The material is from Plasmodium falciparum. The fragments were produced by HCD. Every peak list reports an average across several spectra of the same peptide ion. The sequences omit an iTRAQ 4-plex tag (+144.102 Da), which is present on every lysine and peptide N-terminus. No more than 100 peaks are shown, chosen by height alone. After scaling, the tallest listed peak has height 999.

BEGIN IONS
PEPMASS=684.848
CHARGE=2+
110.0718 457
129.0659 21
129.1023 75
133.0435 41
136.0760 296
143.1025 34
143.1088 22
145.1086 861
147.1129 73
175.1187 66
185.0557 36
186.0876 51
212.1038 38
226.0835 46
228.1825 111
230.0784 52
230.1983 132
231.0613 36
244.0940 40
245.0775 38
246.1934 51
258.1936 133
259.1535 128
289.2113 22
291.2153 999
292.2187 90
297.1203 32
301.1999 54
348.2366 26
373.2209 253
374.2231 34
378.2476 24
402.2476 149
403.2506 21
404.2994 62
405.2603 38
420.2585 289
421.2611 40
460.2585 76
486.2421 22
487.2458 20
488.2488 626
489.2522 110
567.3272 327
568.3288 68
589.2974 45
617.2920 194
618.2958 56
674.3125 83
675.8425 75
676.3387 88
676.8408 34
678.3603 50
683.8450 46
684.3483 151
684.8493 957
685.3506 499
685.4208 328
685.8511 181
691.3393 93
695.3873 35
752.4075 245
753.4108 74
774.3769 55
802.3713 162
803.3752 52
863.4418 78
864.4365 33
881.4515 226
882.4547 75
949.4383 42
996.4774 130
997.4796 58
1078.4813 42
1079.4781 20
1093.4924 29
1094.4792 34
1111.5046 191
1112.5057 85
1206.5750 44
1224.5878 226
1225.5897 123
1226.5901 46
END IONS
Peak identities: 145.1086 -> whole tag | 186.0876 -> GQ internal | 230.1983 -> a1 | 231.0613 -> DD internal | 245.0775 -> DE internal | 258.1936 -> b1 | 291.2153 -> y1 | 292.2187 -> y1 isotope | 373.2209 -> b2 | 374.2231 -> b2 isotope | 402.2476 -> y2-H2O | 403.2506 -> y2-H2O isotope | 420.2585 -> y2 | 421.2611 -> y2 isotope | 488.2488 -> b3 | 489.2522 -> b3 isotope | 567.3272 -> y3 | 568.3288 -> y3 isotope | 589.2974 -> a4 | 617.2920 -> b4 | 618.2958 -> b4 isotope | 674.3125 -> b5 | 675.8425 -> precursor-H2O++ | 676.3387 -> precursor-NH3++ | 676.8408 -> precursor-NH3++ isotope | 678.3603 -> y4-NH3 | 684.8493 -> precursor++ | 685.3506 -> precursor++ isotope | 685.8511 -> precursor++ 2nd isotope | 695.3873 -> y4 | 752.4075 -> y5 | 753.4108 -> y5 isotope | 774.3769 -> a6 | 802.3713 -> b6 | 803.3752 -> b6 isotope | 863.4418 -> y6-H2O | 864.4365 -> y6-H2O isotope | 881.4515 -> y6 | 882.4547 -> y6 isotope | 949.4383 -> b7 | 996.4774 -> y7 | 997.4796 -> y7 isotope | 1078.4813 -> b8 | 1079.4781 -> b8 isotope | 1093.4924 -> y8-H2O | 1094.4792 -> y8-NH3 | 1111.5046 -> y8 | 1112.5057 -> y8 isotope
Best candidate: IDDEGQFEK
Confidence in the match: 99%
Runners-up: none found
Explained intensity: 73% | Bond coverage: 8 of 8 | Order taken from the database: none